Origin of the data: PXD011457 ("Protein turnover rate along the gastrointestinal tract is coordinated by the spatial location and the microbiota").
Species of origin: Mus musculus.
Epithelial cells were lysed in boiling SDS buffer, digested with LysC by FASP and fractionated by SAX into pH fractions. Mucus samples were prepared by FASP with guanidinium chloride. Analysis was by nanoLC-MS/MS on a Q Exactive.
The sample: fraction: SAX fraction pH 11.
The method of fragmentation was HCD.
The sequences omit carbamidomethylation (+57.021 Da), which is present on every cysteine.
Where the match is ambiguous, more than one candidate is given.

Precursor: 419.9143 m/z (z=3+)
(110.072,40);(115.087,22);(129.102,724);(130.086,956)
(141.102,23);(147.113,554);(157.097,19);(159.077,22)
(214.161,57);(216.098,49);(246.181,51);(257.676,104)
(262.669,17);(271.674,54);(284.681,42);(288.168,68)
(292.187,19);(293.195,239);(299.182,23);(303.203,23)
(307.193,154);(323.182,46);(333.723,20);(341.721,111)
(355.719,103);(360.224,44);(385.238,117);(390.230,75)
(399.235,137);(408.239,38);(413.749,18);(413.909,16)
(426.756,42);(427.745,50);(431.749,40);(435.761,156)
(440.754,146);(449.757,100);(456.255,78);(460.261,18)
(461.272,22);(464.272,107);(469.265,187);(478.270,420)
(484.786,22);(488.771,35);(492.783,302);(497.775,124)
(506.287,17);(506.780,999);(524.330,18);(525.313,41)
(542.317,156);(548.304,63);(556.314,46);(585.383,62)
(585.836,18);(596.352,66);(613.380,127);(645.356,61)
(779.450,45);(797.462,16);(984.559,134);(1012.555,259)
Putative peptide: AARK[+28.0313]SAPSTGGVK
Confidence: 0.80
Alternatives: AAR[+28.0313]KSAPSTGGVK 0.05
Peak annotations (best match):
* 506.780 = b11++
* 130.086 = y1-NH3
* 129.102 = y1-H2O
* 147.113 = y1
* 478.270 = b10++
* 1012.555 = b11
* 469.265 = b10-H2O++
* 307.193 = b6++
* 440.754 = b9-H2O++
* 399.235 = b8++
* 984.559 = a11
* 613.380 = b6
* 497.775 = b11-H2O++
* 355.719 = b7++
* 449.757 = b9++
* 390.230 = b8-H2O++
* 596.352 = b6-NH3
* 548.304 = y6
* 585.383 = a6
* 645.356 = y7
* 271.674 = b5++
* 246.181 = y2
* 216.098 = internal TGG
* 556.314 = b12++
* 323.182 = y7++
* 779.450 = b8-H2O
* 360.224 = y4
* 525.313 = b5-NH3
* 299.182 = b3
* 303.203 = y3
* 461.272 = y5
* 115.087 = a2
* 159.077 = internal SA
* 157.097 = internal GV
* 524.330 = b5-H2O
* 262.669 = b5-H2O++
* 413.909 = p-H2O+++
* 797.462 = b8